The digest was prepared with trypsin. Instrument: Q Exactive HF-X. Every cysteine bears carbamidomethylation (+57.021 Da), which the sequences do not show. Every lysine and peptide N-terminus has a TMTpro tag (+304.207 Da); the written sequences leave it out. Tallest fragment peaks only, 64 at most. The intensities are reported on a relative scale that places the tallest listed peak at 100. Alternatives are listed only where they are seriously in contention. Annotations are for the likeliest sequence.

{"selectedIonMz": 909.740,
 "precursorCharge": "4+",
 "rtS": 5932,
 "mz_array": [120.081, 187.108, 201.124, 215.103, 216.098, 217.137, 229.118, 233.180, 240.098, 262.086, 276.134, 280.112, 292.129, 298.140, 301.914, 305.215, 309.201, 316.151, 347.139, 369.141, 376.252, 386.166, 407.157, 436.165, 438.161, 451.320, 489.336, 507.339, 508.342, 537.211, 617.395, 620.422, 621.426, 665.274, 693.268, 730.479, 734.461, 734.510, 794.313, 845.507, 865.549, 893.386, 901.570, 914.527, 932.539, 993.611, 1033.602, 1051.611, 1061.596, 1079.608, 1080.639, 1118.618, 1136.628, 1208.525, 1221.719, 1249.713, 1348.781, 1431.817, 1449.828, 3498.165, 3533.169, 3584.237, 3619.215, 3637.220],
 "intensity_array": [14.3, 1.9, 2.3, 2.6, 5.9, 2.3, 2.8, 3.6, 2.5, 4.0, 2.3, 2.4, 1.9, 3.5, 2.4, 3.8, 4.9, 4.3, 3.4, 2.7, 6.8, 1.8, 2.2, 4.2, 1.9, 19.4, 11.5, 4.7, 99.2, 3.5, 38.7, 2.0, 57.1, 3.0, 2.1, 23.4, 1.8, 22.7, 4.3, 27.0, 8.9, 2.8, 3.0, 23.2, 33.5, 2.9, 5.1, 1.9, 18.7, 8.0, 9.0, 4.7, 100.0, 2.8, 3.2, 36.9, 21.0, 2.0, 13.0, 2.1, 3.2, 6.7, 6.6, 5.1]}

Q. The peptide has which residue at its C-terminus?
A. Lysine (K).

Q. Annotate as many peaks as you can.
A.
y1 +K: 451.320
y2 +G: 508.342
y3 +L: 621.426
y4 +I: 734.510
y5 +M: 865.549
y6 +Q: 993.611
y7 +S: 1080.639
b1 +A: 376.252
b2 +L: 489.336
b3 +Q: 617.395
b4 +I: 730.479
b5 +D: 845.507
b6 +S: 932.539
b7 +F: 1079.608
b8 +G: 1136.628
b9 +L: 1249.713
b10 +V: 1348.781
b11 +T: 1449.828
b6-H2O: 914.527
b7-H2O: 1061.596
b8-H2O: 1118.618
b11-H2O: 1431.817
a7: 1051.611
a9: 1221.719
internal-VS: 187.108
internal-VT: 201.124
internal-DV: 215.103
internal-SQ: 216.098
internal-ID: 229.118
internal-TC: 262.086
internal-FQ: 276.134
internal-SFG: 292.129
internal-IDS-H2O: 298.140
internal-IDS: 316.151
internal-SQM: 347.139
internal-QQE: 386.166
internal-DSFG: 407.157
internal-CFQ: 436.165
internal-TCFQ: 537.211
imm F: 120.081
cleaved tag: 305.215

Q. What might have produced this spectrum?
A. ALQIDSFGLVTCFQQESLDVSQMILGK, 99%